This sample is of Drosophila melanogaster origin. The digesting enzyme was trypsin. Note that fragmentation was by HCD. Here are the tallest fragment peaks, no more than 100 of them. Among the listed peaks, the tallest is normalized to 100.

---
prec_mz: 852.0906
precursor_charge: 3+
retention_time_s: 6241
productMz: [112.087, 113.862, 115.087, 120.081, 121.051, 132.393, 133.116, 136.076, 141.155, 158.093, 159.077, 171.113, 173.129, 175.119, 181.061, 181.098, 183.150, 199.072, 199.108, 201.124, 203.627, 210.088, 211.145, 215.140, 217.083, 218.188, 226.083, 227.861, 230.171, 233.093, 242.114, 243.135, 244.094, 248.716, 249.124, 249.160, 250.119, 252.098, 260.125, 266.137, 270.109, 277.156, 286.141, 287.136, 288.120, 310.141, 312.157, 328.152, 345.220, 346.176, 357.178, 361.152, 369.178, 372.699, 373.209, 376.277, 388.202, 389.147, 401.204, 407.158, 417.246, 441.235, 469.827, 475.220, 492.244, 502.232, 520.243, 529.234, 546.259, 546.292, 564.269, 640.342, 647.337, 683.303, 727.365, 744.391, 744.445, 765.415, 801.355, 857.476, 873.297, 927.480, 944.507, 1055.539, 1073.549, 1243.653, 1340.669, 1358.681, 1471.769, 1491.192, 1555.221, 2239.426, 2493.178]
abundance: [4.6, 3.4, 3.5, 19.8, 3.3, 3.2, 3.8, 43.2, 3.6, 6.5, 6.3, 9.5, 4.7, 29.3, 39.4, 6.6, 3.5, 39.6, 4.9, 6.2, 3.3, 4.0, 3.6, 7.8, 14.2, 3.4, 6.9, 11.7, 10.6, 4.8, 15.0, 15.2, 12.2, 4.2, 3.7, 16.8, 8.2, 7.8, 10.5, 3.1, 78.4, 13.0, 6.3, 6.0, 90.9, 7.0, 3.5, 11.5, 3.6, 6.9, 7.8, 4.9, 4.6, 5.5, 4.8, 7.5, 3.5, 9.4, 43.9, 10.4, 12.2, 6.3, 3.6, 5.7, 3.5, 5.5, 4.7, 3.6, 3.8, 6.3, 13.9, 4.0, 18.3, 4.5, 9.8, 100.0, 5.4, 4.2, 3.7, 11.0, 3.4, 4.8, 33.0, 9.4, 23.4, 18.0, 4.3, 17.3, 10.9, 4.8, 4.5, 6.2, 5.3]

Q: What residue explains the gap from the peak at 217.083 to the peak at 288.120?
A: Measured gap 71.037 versus residue mass 71.037: a match to alanine (A).

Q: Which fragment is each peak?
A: y_1 +R = 175.119, y_3 +LE = 417.246, y_4 +E = 546.292, y_5 +T = 647.337, y_6 +P = 744.391, y_6^2 = 372.699, y_7 +L = 857.476, y_8 +S = 944.507, y_9 +E = 1073.549, y_11 +GL = 1243.653, y_12 +D = 1358.681, y_13 +L = 1471.769, b_2 +[Acetyl]-SS = 217.083, b_3 +A = 288.120, b_4 +I = 401.204, b_5 +Y = 564.269, y_1-NH3 = 158.093, y_2-NH3 = 287.136, y_6-NH3 = 727.365, y_8-NH3 = 927.480, y_9-H2O = 1055.539, y_12-H2O = 1340.669, b_2-H2O = 199.072, b_3-H2O = 270.109, b_5-H2O = 546.259, a_3 = 260.125, a_4 = 373.209, int SA = 159.077, int GL = 171.113, int SL-CO = 173.129, int PT-H2O = 181.098, int LP-CO = 183.150, int PT = 199.108, int SL = 201.124, int LP = 211.145, int LE-CO = 215.140, int EN-H2O = 226.083, int LE = 243.135, int EN = 244.094, int IY-CO = 249.160, int IY = 277.156, int LDG = 286.141, int PTE-H2O = 310.141, int PTE = 328.152, int LEN = 357.178, int ENY-H2O = 389.147, int ENY = 407.158, int LPTE = 441.235, int YLEN = 520.243, immonium R-NH3 = 112.087, immonium Y = 136.076

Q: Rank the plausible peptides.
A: {"[Acetyl]-SSAIYLENYLDGLESLPTELER": "confident"}

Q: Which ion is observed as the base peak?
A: m/z 744.391 is due to y_6, that is, the last 6 residues (PTELER), charge 1+.

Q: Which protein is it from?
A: Inhibitor of growth protein 5 (Ing5, Q9VJY8), residues 2 to 23.